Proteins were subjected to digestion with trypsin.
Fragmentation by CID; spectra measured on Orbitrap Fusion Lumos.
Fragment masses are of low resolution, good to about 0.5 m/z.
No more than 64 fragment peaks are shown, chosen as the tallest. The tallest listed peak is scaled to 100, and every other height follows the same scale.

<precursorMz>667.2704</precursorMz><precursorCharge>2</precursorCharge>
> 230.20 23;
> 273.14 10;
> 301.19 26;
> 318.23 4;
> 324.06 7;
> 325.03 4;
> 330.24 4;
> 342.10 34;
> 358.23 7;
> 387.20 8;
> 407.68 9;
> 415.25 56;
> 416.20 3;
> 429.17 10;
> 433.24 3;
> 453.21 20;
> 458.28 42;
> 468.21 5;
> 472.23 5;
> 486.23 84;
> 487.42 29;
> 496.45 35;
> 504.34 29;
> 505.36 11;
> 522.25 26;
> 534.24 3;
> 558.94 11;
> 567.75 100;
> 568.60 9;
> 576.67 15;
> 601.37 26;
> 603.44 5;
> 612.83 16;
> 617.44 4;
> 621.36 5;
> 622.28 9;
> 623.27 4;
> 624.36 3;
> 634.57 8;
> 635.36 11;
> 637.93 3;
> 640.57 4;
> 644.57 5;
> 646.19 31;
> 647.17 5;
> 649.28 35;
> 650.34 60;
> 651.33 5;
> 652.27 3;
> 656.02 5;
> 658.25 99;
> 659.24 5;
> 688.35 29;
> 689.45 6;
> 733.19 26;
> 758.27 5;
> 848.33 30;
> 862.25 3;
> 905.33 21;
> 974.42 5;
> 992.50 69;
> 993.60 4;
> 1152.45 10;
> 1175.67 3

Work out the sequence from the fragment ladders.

The precursor's neutral mass is 1332.526 Da, given m/z 667.2704 and charge 2+.

The y ions, taken from the C-terminus, build up from water plus a proton (19.018):
y2 342.10: +323.08 = a gap that could be C(+57.02) + Y, or H + W
y3 429.17: +87.07 = S
y4 486.23: +57.06 = G
y5 646.19: +159.96 = C(+57.02)
y6 733.19: +87.00 = S
y7 862.25: +129.06 = E
From the final y ion to the full peptide (MH+): 471.28 = a gap that could be E + L/I, or N + Q, after taking off the terminal +229.16

b series, N-terminal residue first, counted from a proton (1.007):
b2 472.23: +471.22 = a gap that could be E + L/I, or N + Q, after taking off the terminal +229.16
b3 601.37: +129.14 = E
b4 688.35: +86.98 = S
b5 848.33: +159.98 = C(+57.02)
b6 905.33: +57.00 = G
b7 992.50: +87.17 = S
b8 1152.45: +159.95 = C(+57.02)
Remaining mass between the last b ion and MH+ - H2O: 163.07 = Y

Result: <471.22>ESC(cam)GSC(cam)Y, incomplete where a mass is shown.

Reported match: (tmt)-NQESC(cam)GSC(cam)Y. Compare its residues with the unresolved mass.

(tmt)-NQ weighs 471.264, for the gap of 471.22.
Peptide mass: 1332.528 Da (calculated).

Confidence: 99%
What each peak is: y(2) at 342.10; y(3) at 429.17; y(4) at 486.23; y(5) at 646.19; y(6) at 733.19; y(7) at 862.25; b(2) at 472.23; b(3) at 601.37; b(4) at 688.35; b(5) at 848.33; b(6) at 905.33; b(7) at 992.50; b(8) at 1152.45; y(2)-H2O at 324.06; y(4)-H2O at 468.21; b(7)-H2O at 974.42; p-H2O++ at 658.25; y(4) isotope at 487.42; y(5) isotope at 647.17; b(4) isotope at 689.45; b(7) isotope at 993.60